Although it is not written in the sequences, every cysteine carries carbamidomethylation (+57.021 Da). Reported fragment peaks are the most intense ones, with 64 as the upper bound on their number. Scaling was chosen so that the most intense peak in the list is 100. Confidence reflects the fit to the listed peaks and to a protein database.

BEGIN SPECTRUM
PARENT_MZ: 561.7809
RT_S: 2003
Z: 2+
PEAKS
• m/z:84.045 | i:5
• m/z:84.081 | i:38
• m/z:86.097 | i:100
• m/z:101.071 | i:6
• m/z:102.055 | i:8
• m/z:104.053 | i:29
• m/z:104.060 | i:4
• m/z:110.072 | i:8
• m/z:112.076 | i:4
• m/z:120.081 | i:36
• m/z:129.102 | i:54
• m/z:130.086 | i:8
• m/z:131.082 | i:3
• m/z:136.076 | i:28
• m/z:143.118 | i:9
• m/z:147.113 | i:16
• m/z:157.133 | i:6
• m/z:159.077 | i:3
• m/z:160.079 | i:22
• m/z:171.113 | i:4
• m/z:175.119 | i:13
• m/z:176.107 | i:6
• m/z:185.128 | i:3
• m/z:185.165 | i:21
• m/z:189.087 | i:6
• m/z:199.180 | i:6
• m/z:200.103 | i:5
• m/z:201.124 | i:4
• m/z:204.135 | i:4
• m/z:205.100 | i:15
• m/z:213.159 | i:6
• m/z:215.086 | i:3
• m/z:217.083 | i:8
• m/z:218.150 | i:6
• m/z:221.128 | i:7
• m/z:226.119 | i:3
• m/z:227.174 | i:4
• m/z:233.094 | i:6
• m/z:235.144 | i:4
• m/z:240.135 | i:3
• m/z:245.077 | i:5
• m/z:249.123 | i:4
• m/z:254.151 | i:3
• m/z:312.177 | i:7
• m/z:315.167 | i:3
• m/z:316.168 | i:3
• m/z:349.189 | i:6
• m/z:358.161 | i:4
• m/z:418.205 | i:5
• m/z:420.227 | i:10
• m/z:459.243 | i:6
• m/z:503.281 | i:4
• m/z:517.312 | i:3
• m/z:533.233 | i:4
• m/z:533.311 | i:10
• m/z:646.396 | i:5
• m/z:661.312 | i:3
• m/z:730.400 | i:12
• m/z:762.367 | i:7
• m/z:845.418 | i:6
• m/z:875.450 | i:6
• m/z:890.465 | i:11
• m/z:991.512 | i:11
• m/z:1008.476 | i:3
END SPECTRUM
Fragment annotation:
y1 +K: 147.113
y2 +A: 218.150
y3 +M: 349.189
y4 +A: 420.227
y5 +I: 533.311
y6 +L: 646.396
y8 +DE: 890.465
y9 +T: 991.512
b2 +MT: 233.094
y1-H2O: 129.102
y1-NH3: 130.086
y2-NH3: 201.124
b2-H2O: 215.086
a2: 205.100
internal IAM: 316.168
internal DEL: 358.161
Imm-E-H2O: 84.045
Imm-K-NH3: 84.081
Imm-L/I: 86.097
Imm-E: 102.055
Imm-M: 104.053
Rank 1: MTDELIAMAK, probability 99%
PTMs: none | Formula: C47H83N11O16S2 | Theoretical neutral mass: 1121.5461 Da | Precursor error: +1.0 ppm | Matched intensity: 53% | From protein: Aspartokinase (ANACAC_03244, B0MH07) | Protein positions: 45-54 | Residues whose order the peaks leave open: D3-E4

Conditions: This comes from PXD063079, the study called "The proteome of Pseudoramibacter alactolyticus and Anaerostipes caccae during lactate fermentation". The study's record names Anaerostipes caccae and Pseudoramibacter alactolyticus. The sample: material: cells; time: mid-exponential phase. Peptides were produced with trypsin as the protease. MS instrument: Q Exactive | fragmentation: HCD.